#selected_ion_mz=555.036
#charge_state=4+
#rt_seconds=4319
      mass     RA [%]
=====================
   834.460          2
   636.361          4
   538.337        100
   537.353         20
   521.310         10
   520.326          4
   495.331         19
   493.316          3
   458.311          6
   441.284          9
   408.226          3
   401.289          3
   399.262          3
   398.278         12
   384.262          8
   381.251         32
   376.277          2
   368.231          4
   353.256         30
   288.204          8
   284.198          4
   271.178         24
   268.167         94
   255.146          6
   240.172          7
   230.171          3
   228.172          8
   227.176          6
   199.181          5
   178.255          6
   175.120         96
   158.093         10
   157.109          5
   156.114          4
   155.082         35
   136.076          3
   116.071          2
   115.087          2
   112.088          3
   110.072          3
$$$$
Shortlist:
1. [+229.1629]-FDTLQVHGGQTADPTTGSR (0.60)
2. another sequence or form (0.40)
What each peak is:
imm. H 110.072
imm. R-NH3 112.088
y1-H2O 157.109
y1-NH3 158.093
y1 175.120
cleaved tag 230.171
b5 834.460

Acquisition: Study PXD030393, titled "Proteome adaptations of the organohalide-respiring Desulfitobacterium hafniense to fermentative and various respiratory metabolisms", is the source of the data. Organism: Desulfitobacterium hafniense DCB-2. Recorded for this sample: strain: DCB-2; material: cells; extract: OFF-Gel peptide fraction; fraction: 04. Proteins were subjected to digestion with trypsin. The fragmentation method was HCD, and the measurements were made on Orbitrap Fusion Lumos.